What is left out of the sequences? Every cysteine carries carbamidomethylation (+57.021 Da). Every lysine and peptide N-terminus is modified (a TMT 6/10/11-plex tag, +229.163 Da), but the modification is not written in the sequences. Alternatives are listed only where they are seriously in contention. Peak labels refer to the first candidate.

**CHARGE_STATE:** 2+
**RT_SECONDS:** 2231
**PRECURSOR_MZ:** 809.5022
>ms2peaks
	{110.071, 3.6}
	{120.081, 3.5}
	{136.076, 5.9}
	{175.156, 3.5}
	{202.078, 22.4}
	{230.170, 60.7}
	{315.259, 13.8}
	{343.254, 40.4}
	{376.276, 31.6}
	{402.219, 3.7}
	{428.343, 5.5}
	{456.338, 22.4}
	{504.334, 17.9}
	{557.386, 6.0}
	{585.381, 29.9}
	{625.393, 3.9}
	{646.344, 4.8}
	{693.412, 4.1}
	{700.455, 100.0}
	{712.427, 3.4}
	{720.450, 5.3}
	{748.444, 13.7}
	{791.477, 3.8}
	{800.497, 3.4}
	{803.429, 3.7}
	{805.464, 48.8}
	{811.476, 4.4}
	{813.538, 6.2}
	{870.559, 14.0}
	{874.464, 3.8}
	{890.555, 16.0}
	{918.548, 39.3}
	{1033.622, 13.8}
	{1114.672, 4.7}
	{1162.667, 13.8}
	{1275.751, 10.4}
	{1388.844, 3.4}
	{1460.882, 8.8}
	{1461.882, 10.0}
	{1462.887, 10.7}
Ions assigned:
376.28: y1
504.33: y2
700.46: y4
813.54: y5
870.56: y6
1033.62: y7
1162.67: y8
1275.75: y9
343.25: b1
456.34: b2
585.38: b3
748.44: b4
805.46: b5
918.55: b6
1114.67: b8
315.26: a1
428.34: a2
557.39: a3
720.45: a4
890.56: a6
800.50: precursor-H2O++
136.08: imm(Y)
230.17: whole tag
Sequence: LIEYGIPVQK (confidence 0.99)
PTMs: only the fixed ones | Chemical formula: C71[13C]8H130N14[15N]2O19 | Bond coverage: 8 of 9 | Measured neutral mass: 1616.990 Da | Stretches of unproven order: P7-V8

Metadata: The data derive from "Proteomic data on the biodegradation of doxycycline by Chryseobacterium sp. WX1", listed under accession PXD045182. Biological source: Chryseobacterium sp. P567. Sample conditions: strain: WX1; material: cells; time: 24 h; medium: doxycycline degradation medium. Digestion enzyme: trypsin. Setup: Orbitrap Exploris 480, HCD.